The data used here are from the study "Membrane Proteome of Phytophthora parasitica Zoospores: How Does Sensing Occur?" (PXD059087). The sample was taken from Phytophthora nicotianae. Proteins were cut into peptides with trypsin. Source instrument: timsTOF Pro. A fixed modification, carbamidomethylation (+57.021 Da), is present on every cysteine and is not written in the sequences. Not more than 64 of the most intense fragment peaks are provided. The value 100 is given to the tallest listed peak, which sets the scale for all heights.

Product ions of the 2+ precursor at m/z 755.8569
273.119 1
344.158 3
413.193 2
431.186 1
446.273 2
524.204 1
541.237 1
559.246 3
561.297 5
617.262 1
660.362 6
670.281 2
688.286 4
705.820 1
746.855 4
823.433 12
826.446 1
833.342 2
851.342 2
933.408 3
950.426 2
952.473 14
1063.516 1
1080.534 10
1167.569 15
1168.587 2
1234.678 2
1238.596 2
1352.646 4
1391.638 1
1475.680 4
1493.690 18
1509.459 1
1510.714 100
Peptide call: TGNASQEYVDTAVR (0.99)
Modified residues: none
Formula: C62H99N19O25
Precursor mass error: -4.4 ppm
Matched intensity: 86%
Bonds covered: 9 of 13
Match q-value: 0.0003
Precursor neutral mass: 1509.699 Da
Fragment assignments: 273.12 [b3]; 344.16 [b4]; 431.19 [b5]; 446.27 [y4]; 541.24 [b6-H2O]; 559.25 [b6]; 561.30 [y5]; 660.36 [y6]; 670.28 [b7-H2O]; 688.29 [b7]; 746.86 [prec-H2O²⁺]; 823.43 [y7]; 833.34 [b8-H2O]; 851.34 [b8]; 933.41 [b9-NH3]; 950.43 [b9]; 952.47 [y8]; 1063.52 [y9-NH3]; 1080.53 [y9]; 1167.57 [y10]; 1238.60 [y11]; 1352.65 [y12]; 1391.64 [y13-H2O]; 1510.71 [prec]